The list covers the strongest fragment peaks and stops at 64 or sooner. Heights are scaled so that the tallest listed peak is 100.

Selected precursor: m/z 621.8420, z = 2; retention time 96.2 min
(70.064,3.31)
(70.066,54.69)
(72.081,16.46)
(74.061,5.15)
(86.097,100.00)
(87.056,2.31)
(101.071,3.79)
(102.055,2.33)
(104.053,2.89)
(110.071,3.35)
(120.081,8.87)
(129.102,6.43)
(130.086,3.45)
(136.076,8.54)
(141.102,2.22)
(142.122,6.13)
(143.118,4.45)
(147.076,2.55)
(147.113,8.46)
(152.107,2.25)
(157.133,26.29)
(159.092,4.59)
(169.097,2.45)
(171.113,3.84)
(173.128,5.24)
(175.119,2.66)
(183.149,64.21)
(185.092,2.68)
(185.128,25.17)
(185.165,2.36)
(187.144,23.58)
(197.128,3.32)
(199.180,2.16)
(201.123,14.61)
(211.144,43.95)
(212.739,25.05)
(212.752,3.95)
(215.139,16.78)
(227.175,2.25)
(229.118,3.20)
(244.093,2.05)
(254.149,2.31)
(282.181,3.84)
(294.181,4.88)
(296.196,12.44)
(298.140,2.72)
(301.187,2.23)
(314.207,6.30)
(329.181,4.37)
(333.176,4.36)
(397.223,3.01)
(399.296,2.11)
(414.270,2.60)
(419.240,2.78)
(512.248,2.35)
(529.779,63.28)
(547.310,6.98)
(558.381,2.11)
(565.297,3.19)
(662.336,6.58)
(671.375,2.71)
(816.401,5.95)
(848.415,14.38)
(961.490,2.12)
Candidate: LAPIWDTLGEK
Estimated confidence: firm, 99%
Modified residues: none
Molecular formula: C58H91N13O17
Theoretical neutral mass: 1241.6656 Da
Precursor mass error: +3.1 ppm
Matched intensity: 74%
Bond coverage: 8 of 10
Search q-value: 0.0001
Taxon: Cryptococcus neoformans
Precursor neutral mass: 1241.669 Da
Residues whose order the peaks leave open: T7-L8, G9-E10
Assigned peaks:
immonium P 70.066
immonium T 74.061
immonium L/I 86.097
immonium E 102.055
y1-H2O 129.102
y1-NH3 130.086
int(AP-CO) 141.102
int(LG-CO) 143.118
y1 147.113
a2 157.133
immonium W 159.092
int(AP) 169.097
int(LG) 171.113
int(PI-CO) 183.149
b2 185.128
int(TL-CO) 187.144
int(TL-H2O) 197.128
int(PI) 211.144
int(TL) 215.139
b3 282.181
y3 333.176
int(PIW) 397.223
int(PIWD) 512.248
y9^2 529.779
y5 547.310
y10^2 565.297
y6 662.336
y7 848.415
y8 961.490

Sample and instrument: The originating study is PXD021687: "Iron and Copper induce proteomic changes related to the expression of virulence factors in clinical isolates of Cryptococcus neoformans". The sample under study is from Cryptococcus neoformans VNI. Experimental condition: strain: clinical isolate 2807 (VNI); material: cytoplasmic protein extract of yeast cells; medium: minimal medium. The proteins had been digested by trypsin. For these measurements the instrument was Q Exactive HF.